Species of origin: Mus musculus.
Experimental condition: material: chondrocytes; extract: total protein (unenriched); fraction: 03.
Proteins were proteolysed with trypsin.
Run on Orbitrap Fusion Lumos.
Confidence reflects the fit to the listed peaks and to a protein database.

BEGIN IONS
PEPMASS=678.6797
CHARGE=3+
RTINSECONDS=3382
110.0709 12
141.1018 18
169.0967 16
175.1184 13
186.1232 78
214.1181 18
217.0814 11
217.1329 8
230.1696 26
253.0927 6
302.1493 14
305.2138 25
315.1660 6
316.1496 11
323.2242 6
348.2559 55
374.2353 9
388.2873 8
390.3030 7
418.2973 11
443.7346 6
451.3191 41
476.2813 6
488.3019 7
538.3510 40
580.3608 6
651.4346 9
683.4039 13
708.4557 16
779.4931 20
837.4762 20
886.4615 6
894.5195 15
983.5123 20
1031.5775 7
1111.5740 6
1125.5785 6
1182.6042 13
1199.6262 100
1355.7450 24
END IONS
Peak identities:
y1 +K(tmtpro): 451.3191
y2 +S: 538.3510
y3 +I: 651.4346
y4 +G: 708.4557
y5 +A: 779.4931
y6 +D: 894.5195
y7 +H: 1031.5775
b2 +NV: 214.1181
b3 +T: 315.1660
a2: 186.1232
int(VTD): 316.1496
imm(H): 110.0709
tag ion: 305.2138
Rank 1: NVTDVVNTC(cam)HDAGISK(tmtpro) (firm)
Modified residues: carbamidomethylation on C9 and a TMTpro tag on K16 | Chemical formula: C78[13C]7H141N23[15N]2O30S | Calculated mass: 2033.0172 Da | Explained intensity: 40% | Cleavages seen: 9 of 15 | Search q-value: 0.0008 | Source protein: RNA-splicing ligase RtcB homolog (Rtcb, Q99LF4) | Location: 477-492